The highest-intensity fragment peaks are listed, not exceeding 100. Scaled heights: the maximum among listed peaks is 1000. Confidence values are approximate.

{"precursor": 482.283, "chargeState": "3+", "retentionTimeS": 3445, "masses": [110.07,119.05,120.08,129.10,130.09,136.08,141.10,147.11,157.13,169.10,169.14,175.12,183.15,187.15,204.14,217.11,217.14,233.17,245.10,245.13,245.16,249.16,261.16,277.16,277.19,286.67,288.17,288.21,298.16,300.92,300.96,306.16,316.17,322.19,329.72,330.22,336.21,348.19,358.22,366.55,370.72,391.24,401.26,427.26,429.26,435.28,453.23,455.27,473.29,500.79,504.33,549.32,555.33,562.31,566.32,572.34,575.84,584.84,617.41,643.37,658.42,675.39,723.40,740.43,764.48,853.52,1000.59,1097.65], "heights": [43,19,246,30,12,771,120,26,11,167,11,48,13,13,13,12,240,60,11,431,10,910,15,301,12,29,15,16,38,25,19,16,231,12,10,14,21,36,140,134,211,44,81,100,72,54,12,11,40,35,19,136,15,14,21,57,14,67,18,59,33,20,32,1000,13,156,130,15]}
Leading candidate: YIAPFLPAHFLR
Est. probability: 0.99
Alternative assignments: nothing close
PTMs: none
Elemental formula: C73H105N17O14
Matched intensity: 90%
Backbone bonds with an ion: 10 of 11
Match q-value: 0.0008
Protein: tRNA threonylcarbamoyladenosine biosynthesis protein TsaE (tsaE, A0A1D2K4Q0)
Position in protein: 107-118
Taxon: Brochothrix thermosphacta
Measured neutral mass: 1443.827 Da
Specificity: one end was not made by the enzyme
Order taken from the database: Y1-I2
Explained peaks: y1 at 175.12 | y2 at 288.21 | y3 at 435.28 | y4 at 572.34 | y4++ at 286.67 | y5 at 643.37 | y5++ at 322.19 | y6 at 740.43 | y6++ at 370.72 | y7 at 853.52 | y7++ at 427.26 | y8 at 1000.59 | y8++ at 500.79 | y9 at 1097.65 | y9++ at 549.32 | y9+++ at 366.55 | y10++ at 584.84 | b2 at 277.16 | b3 at 348.19 | y6-NH3 at 723.40 | a2 at 249.16 | internal AP-CO at 141.10 | internal AP at 169.10 | internal PF-CO at 217.14 | internal FL-CO at 233.17 | internal PF at 245.13 | internal FL at 261.16 | internal PAH at 306.16 | internal APF at 316.17 | internal PFL at 358.22 | internal IAPF at 429.26 | internal PAHF at 453.23 | internal PFLP at 455.27 | internal PAHFL at 566.32 | immonium H at 110.07 | immonium F at 120.08 | immonium Y at 136.08

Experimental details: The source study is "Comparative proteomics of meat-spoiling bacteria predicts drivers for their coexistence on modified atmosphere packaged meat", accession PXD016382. The sample: material: bacterial cells; medium: meat simulation medium; time: exponential growth phase. The protease here was trypsin. Instrument = Q Exactive HF-X; fragmentation = HCD.